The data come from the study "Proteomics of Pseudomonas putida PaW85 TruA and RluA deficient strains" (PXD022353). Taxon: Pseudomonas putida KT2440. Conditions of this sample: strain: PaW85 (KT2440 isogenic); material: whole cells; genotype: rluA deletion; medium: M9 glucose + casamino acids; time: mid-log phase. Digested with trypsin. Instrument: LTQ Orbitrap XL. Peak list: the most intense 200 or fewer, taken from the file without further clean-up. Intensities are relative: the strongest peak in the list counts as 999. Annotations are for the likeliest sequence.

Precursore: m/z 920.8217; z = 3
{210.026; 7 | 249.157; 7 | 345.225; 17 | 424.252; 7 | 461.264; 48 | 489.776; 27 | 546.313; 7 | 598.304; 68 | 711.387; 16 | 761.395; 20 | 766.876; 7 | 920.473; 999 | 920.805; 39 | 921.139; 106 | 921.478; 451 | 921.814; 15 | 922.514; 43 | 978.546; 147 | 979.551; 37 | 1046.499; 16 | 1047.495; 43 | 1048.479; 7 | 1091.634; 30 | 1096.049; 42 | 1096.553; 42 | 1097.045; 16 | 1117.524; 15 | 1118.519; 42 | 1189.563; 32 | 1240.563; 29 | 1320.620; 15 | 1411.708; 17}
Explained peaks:
598.304 y5
711.387 y6 +I
461.264 y8²⁺ +PL
978.546 y9 +G
489.776 y9²⁺
1091.634 y10 +L
546.313 y10²⁺
1096.049 y20²⁺
424.252 b5-H2O
979.551 y9 iso1
1096.553 y20²⁺ iso1
Best hit: AVASLKPGLQESEETELGPLISAQHR, 60% / none of these, 40%
Precursor neutral mass: 2759.443 Da